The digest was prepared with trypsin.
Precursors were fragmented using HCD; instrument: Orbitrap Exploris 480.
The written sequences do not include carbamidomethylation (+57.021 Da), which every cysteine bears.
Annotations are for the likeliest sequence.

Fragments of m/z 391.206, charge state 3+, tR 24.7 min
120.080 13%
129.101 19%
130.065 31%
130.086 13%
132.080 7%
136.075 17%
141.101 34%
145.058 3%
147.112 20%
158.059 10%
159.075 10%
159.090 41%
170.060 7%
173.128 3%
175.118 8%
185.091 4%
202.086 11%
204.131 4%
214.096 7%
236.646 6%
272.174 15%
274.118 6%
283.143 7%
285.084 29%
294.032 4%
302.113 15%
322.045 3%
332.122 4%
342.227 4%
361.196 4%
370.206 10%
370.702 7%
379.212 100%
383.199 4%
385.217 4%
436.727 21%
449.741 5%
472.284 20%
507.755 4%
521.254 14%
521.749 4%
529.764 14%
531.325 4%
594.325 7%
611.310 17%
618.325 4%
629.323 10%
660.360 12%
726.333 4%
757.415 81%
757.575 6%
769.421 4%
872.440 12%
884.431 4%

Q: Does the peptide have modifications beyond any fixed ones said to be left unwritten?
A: Nope.

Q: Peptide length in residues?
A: It has 9 residues.

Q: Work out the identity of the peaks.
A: y1-H2O = 129.101; y1-NH3 = 130.086; y1 = 147.112; imm(W) = 159.090; a2 = 272.174; int. WD-CO = 274.118; int. WD = 302.113; y6-H2O++ = 370.206; y6-NH3++ = 370.702; y6++ = 379.212; int. PER = 383.199; int. ERV = 385.217; y7++ = 436.727; y8-NH3++ = 521.254; y8++ = 529.764; y4 = 531.325; int. PERVE = 611.310; y5 = 660.360; y6 = 757.415; y7 = 872.440

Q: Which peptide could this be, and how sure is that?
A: IWDPERVEK
Posterior probability: 0.99
Other possibilities: -

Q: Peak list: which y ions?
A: y1, y4, y5, y6, y7 and y8.

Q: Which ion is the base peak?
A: Ion y6++ is the peak at m/z 379.212: the last 6 residues (PERVEK), charge 2+.